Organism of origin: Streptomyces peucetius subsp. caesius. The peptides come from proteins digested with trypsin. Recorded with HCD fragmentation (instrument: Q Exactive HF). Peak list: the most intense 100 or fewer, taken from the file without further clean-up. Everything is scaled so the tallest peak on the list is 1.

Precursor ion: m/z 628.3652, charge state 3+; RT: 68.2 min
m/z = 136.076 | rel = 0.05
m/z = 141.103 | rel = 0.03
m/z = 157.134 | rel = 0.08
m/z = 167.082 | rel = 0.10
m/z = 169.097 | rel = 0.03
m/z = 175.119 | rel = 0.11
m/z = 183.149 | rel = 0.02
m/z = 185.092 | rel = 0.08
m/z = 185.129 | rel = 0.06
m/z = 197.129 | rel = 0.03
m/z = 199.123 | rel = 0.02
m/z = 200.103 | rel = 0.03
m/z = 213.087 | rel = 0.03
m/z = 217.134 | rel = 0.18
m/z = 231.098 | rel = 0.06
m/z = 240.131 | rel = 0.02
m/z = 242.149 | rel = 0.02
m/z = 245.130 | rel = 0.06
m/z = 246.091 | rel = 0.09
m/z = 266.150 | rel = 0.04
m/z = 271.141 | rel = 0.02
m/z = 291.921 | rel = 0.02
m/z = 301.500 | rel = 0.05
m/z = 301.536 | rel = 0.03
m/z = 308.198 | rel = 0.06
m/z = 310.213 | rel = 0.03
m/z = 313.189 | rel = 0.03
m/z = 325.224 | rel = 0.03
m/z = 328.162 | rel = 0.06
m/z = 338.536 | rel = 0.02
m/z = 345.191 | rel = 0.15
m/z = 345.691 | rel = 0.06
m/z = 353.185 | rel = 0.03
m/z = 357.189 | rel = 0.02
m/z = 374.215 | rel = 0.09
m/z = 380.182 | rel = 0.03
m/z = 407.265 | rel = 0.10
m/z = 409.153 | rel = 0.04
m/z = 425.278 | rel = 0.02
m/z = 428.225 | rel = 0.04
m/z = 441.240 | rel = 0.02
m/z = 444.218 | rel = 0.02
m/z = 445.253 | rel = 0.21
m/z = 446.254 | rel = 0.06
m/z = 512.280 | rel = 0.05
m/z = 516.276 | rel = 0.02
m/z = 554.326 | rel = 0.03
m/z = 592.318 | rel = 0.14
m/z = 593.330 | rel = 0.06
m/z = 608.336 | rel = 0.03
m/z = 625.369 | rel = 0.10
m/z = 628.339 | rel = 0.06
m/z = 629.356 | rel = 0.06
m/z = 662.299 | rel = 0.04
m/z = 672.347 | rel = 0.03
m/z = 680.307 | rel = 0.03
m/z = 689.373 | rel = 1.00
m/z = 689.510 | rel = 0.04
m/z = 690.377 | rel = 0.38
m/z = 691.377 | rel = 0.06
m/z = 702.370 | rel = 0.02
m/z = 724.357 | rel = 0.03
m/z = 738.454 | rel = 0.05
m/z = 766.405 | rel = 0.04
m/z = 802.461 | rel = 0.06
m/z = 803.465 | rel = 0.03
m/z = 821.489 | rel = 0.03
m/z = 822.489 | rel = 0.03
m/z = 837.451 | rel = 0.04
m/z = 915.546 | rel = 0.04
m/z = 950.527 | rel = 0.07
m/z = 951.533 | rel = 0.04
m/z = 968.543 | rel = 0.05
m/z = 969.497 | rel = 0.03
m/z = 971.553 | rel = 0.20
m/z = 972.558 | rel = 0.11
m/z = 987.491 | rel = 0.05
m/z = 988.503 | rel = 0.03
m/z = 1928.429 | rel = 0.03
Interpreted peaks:
175.119 → y1
374.215 → y4
445.253 → y5
592.318 → y6
689.373 → y7
345.191 → y7²⁺
802.461 → y8
915.546 → y9
185.129 → b2
512.280 → b5
625.369 → b6
738.454 → b7
968.543 → b9
357.189 → y4-NH3
428.225 → y5-NH3
672.347 → y7-NH3
608.336 → b6-NH3
821.489 → b8-H2O
950.527 → b9-H2O
157.134 → a2
200.103 → internal AQ
213.087 → internal TE-H2O
217.134 → internal PF-CO
231.098 → internal TE
242.149 → internal QL
245.130 → internal PF
271.141 → internal AGAA
313.189 → internal LAQ
328.162 → internal AQQ
345.691 → y7²⁺ M+1
446.254 → y5 M+1
690.377 → y7 M+1
691.377 → y7 M+2
803.465 → y8 M+1
822.489 → b8-H2O M+1
951.533 → b9-H2O M+1
Best candidate: ALAQQLLTELLPFAGAAR (0.99)
Calculated monoisotopic mass: 1882.0676 Da
Precursor mass error: +3.3 ppm
Backbone bonds with an ion: 11 of 17
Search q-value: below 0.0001
Residues whose order the peaks leave open: A1-L2, A3-Q5, T8-E9, G15-A17